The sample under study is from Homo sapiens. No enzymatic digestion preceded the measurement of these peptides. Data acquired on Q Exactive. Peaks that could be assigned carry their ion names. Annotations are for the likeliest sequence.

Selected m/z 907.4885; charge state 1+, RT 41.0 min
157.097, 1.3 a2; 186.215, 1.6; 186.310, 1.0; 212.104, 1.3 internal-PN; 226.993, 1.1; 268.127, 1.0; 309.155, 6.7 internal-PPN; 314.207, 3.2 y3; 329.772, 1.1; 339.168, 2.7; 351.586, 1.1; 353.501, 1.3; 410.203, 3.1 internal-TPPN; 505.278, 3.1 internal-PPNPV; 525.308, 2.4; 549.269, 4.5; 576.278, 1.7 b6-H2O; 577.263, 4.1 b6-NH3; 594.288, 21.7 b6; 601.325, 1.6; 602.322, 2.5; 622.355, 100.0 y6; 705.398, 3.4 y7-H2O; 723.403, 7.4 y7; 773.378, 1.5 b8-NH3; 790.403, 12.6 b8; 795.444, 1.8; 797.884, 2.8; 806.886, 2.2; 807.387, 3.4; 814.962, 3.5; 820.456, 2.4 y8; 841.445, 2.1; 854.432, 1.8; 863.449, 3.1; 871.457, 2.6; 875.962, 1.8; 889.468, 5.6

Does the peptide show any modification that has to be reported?
None.

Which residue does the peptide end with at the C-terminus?
V (valine).

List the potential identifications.
  SPTPPNPVV (99%)

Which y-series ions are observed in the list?
y3, y6, y7 and y8.

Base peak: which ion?
The peak at m/z 622.355 is the ion y6, which here means the last 6 residues (PPNPVV), charge 1+.

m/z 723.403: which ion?
The ion observed at m/z 723.403 is y7. It represents the last 7 residues (TPPNPVV), charge 1+.